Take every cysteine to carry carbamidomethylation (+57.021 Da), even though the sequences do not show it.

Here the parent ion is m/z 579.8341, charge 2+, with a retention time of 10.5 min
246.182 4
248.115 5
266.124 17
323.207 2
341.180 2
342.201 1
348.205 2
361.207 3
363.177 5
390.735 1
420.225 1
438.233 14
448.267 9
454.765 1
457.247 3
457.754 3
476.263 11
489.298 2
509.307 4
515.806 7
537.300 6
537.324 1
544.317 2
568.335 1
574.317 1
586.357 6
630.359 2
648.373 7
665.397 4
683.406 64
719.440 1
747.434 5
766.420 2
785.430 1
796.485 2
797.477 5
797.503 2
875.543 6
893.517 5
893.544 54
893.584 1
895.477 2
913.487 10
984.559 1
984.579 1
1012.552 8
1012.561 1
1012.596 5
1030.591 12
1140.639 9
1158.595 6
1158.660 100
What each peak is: 246.182 = y2 +VK; 361.207 = y3 +D; 489.298 = y4 +K; 586.357 = y5 +P; 683.406 = y6 +P; 342.201 = y6++; 796.485 = y7 +L; 893.544 = y8 +P; 1030.591 = y9 +H; 515.806 = y9++; 544.317 = y10++ +G; 266.124 = b3 +AGH; 363.177 = b4 +P; 476.263 = b5 +L; 913.487 = b9; 457.247 = b9++; 1012.561 = b10 +V; 568.335 = y5-H2O; 665.397 = y6-H2O; 875.543 = y8-H2O; 1012.596 = y9-H2O; 248.115 = b3-H2O; 390.735 = b8-H2O++; 895.477 = b9-H2O; 448.267 = a5; 984.559 = a10; 1158.660 = parent; 323.207 = internal-PPK; 341.180 = internal-PKD; 438.233 = internal-PPKD; 537.300 = internal-PPKDV; 648.373 = internal-PLPPKD
Suggested sequence: AGHPLPPKDVK, secure
PTMs: none
Elemental formula: C53H87N15O14
Precursor mass error: -1.8 ppm
Cleavages seen: 10 of 10
Protein's organism: Caulobacter vibrioides
Measured neutral mass: 1157.654 Da
Stretches of unproven order: none

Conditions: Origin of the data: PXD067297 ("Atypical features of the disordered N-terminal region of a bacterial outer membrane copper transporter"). The sample is from Caulobacter vibrioides NA1000. Conditions of this sample: strain: NA1000; medium: PYE. The proteins had been digested by trypsin. MS instrument: timsTOF Pro.